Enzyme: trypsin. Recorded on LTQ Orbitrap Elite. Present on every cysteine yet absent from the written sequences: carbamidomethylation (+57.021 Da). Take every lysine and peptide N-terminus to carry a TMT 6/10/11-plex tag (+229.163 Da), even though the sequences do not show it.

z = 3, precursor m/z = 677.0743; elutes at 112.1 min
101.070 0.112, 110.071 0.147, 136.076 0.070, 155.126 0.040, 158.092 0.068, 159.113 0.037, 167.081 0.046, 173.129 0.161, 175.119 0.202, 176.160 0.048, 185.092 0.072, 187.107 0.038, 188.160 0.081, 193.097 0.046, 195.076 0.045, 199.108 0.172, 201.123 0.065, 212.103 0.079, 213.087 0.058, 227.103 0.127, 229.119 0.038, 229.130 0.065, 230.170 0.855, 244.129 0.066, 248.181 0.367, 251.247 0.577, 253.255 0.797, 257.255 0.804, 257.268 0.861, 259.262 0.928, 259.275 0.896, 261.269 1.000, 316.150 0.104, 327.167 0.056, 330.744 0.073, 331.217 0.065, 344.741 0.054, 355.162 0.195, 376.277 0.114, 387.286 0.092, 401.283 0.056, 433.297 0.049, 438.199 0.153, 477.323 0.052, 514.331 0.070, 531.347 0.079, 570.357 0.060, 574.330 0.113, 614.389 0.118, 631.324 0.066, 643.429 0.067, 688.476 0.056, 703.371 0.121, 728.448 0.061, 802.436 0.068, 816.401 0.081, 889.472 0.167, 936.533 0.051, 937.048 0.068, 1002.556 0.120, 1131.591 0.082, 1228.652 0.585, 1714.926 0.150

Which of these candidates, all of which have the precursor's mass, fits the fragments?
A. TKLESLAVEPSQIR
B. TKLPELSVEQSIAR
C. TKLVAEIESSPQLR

Candidate B, TKLPELSVEQSIAR. The matched b and y ions number 6 for A, 15 for B and 6 for C.

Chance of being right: 0.99
Matched peaks: y1 at 175.119; y5 at 574.330; y6 at 703.371; y7 at 802.436; y8 at 889.472; y9 at 1002.556; y10 at 1131.591; y11 at 1228.652; b1 at 331.217; b2 at 688.476; b2^2 at 344.741; b3^2 at 401.283; b5^2 at 514.331; b7^2 at 614.389; b9^2 at 728.448; y1-NH3 at 158.092; y2-NH3 at 229.130; Q immonium at 101.070; cleaved tag at 230.170